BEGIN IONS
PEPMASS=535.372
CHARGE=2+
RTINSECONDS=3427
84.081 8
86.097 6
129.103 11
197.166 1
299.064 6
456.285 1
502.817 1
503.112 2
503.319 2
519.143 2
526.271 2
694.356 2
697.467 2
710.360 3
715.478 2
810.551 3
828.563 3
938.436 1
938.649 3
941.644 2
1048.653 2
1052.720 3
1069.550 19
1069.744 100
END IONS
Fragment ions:
y(6): 715.478
y(7): 828.563
y(8): 941.644
b(7): 810.551
b(8): 938.649
y(6)-H2O: 697.467
p: 1069.744
Imm-K-NH3: 84.081
Imm-L/I: 86.097
Matches: {"KLIKVLDKL": 0.90}
PTMs: none
Elemental formula: C51H96N12O12
Bonds covered: 5 of 8
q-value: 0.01
Source protein: Serrate RNA effector molecule homolog (SRRT, Q9BXP5)
Residues: 604-612
Species: Homo sapiens
Stretches of unproven order: K4-D7

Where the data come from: The sample originates from Homo sapiens. Sample conditions: run type: fraction series; strain: SK-N-MC expressing HLA-A*02:01; material: cells; health: Ewing sarcoma; treatment: untreated; extract: HLA class I peptides (bb7.2 immunoprecipitation); fraction: 4. No digest: the peptides were measured without adding a protease. MS/MS acquired on Orbitrap Fusion.